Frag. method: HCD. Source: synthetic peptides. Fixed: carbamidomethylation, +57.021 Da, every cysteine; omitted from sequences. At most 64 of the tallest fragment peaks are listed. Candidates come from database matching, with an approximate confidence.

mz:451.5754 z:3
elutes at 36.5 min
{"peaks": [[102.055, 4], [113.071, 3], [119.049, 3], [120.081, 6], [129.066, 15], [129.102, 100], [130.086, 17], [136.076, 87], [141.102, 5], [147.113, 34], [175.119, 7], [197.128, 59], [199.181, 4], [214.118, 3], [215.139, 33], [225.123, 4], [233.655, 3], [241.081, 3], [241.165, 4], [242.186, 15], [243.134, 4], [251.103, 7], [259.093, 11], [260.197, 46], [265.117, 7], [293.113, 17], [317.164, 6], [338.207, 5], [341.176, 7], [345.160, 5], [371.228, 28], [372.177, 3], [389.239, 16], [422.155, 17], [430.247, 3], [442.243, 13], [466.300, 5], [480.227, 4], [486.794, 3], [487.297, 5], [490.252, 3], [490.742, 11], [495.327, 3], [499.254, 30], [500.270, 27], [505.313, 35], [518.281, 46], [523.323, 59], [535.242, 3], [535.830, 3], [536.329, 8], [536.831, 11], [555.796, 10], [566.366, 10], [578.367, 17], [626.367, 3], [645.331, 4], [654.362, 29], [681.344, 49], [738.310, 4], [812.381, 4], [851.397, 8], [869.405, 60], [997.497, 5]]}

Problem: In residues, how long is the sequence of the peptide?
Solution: It contains 11 residues.

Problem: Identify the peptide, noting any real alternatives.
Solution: EILKGMYEELK [99%]

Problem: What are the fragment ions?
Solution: a1+ = 102.055, y1-H2O+ = 129.102, y1-NH3+ = 130.086, Imm-Y = 136.076, y1+ = 147.113, a2+ = 215.139, b2-H2O+ = 225.123, b4-H2O++ = 233.655, int. EE-H2O = 241.081, y2-H2O+ = 242.186, b2+ = 243.134, int. EE = 259.093, y2+ = 260.197, int. YE-CO = 265.117, int. YE = 293.113, int. KGM = 317.164, b3-H2O+ = 338.207, y5++ = 341.176, y3-H2O+ = 371.228, int. EEL = 372.177, y3+ = 389.239, int. YEE = 422.155, int. LKGM = 430.247, b4-H2O+ = 466.300, int. KGMY = 480.227, y8-H2O++ = 490.252, y8-NH3++ = 490.742, y8++ = 499.254, y4-H2O+ = 500.270, y4+ = 518.281, b5-H2O+ = 523.323, int. YEEL = 535.242, y9++ = 555.796, b6-H2O+ = 654.362, y5+ = 681.344, y6+ = 812.381, y7-H2O+ = 851.397, y7+ = 869.405, y8+ = 997.497